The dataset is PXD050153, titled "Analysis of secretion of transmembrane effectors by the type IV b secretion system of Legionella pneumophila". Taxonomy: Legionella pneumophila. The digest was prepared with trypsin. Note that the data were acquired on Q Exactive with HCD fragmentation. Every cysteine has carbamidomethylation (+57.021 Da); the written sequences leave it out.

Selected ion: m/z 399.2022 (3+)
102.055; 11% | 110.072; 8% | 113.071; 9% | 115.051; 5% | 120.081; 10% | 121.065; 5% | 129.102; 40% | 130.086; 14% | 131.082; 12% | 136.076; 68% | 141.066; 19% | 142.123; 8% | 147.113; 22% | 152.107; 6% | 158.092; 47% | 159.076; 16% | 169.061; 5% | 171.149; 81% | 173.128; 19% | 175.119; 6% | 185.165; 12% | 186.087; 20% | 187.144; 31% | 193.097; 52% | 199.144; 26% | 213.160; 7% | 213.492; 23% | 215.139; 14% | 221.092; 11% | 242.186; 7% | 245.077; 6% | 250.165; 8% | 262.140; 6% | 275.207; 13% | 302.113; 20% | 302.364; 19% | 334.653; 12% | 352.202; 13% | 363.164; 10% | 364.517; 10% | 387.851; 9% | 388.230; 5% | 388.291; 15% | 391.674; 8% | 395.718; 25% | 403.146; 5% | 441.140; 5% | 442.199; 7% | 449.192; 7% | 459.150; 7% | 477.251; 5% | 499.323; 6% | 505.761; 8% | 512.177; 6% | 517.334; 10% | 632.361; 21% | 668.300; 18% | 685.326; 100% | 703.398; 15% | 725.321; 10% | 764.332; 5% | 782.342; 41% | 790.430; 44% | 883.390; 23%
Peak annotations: 147.113 y1, 275.207 y2, 388.291 y3, 517.334 y4, 632.361 y5, 703.398 y6, 352.202 y6++, 790.430 y7, 395.718 y7++, 477.251 y8++, 505.761 y9++, 186.087 b2, 129.102 y1-H2O, 130.086 y1-NH3, 499.323 y4-H2O, 250.165 y4-H2O++, 169.061 b2-NH3, 158.092 a2, 403.146 internal SADE, 102.055 immonium E, 136.076 immonium Y
First choice: NAGYSADELKK [confident, 99%]
Chemical formula: C51H82N14O19 | Calculated mass: 1194.5881 Da | Error: -2.8 ppm | Backbone bonds with an ion: 9 of 10 | Observed mass: 1194.585 Da